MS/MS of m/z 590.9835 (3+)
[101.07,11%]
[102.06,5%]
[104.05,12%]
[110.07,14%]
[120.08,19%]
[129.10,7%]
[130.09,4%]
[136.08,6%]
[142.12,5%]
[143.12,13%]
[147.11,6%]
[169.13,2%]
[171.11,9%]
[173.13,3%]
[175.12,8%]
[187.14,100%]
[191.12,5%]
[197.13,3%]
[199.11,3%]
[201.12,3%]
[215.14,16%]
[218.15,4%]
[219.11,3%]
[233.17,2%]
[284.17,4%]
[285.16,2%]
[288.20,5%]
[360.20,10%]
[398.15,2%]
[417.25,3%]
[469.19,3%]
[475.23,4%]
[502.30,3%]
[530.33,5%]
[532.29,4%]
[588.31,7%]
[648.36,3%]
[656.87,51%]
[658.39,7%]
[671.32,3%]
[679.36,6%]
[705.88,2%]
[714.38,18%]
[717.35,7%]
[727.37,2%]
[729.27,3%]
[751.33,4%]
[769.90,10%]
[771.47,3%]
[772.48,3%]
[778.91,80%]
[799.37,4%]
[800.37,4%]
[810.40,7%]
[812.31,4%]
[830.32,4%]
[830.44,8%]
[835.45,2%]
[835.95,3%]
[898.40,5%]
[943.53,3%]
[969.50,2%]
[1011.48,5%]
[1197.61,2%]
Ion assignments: {"y1 +R": 175.12, "y3 +NA": 360.20, "y4 +D": 475.23, "y5 +I": 588.31, "y6 +E": 717.35, "y7 +L": 830.44, "y8 +I": 943.53, "y11(2+) +NRV": 656.87, "y12(2+) +N[Deamidated]": 714.38, "y13(2+) +E": 778.91, "y14(2+) +I": 835.45, "b2 +TI": 215.14, "y11-NH3(2+)": 648.36, "y12-NH3(2+)": 705.88, "y13-H2O(2+)": 769.90, "b2-H2O": 197.13, "a2": 187.14, "imm(E)": 102.06, "y14(2+) M+1": 835.95}
Suggested sequence: TIEN[Deamidated]NRVILEIDNAR
ID confidence: 98%
Elemental formula: C74H127N23O27
Calculated mass: 1769.9272 Da
Backbone bonds with an ion: 11 of 14
From protein: Keratin, type I cytoskeletal 13 (KRT13, P13646)
Residues: 170-184
Order not shown by the fragments: N5-V7, N13-A14

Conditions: The sample was sourced from Homo sapiens. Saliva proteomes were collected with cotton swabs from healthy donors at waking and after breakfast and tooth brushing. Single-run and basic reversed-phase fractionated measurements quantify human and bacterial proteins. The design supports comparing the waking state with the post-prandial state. Sample details: material: saliva; clinical group: healthy; fraction: 3. The method of fragmentation was HCD.